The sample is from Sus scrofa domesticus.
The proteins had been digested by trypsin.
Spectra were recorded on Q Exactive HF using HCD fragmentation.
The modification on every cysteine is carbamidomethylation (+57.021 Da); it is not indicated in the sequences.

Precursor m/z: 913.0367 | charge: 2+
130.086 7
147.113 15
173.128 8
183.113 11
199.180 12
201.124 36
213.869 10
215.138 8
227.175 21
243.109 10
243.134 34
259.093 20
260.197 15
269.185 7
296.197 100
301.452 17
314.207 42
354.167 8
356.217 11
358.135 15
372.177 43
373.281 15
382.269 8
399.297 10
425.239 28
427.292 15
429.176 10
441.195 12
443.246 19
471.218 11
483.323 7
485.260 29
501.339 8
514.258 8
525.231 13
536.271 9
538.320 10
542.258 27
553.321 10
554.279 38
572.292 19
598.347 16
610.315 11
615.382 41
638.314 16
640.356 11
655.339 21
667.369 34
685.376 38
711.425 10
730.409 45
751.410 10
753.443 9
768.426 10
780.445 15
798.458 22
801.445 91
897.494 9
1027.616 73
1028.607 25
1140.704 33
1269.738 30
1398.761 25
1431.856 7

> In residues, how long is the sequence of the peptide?
Number of residues: 16.

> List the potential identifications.
LSLLEELILADNQLLK
Posterior probability: 0.99
Close rivals: none close

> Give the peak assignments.
147.113: y1, 260.197: y2, 373.281: y3, 501.339: y4, 615.382: y5, 730.409: y6, 801.445: y7, 1027.616: y9, 1140.704: y10, 1269.738: y11, 201.124: b2, 314.207: b3, 427.292: b4, 685.376: b6, 798.458: b7, 130.086: y1-NH3, 183.113: b2-H2O, 296.197: b3-H2O, 538.320: b5-H2O, 667.369: b6-H2O, 780.445: b7-H2O, 173.128: a2, 399.297: a4, 199.180: int LL-CO, 215.138: int LE-CO, 227.175: int LL, 243.109: int NQ, 243.134: int LE, 259.093: int EE, 354.167: int LEE-H2O, 356.217: int LLE, 358.135: int DNQ, 372.177: int LEE, 429.176: int ADNQ, 471.218: int DNQL, 485.260: int LLEE

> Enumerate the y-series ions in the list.
y1, y2, y3, y4, y5, y6, y7, y9, y10 and y11.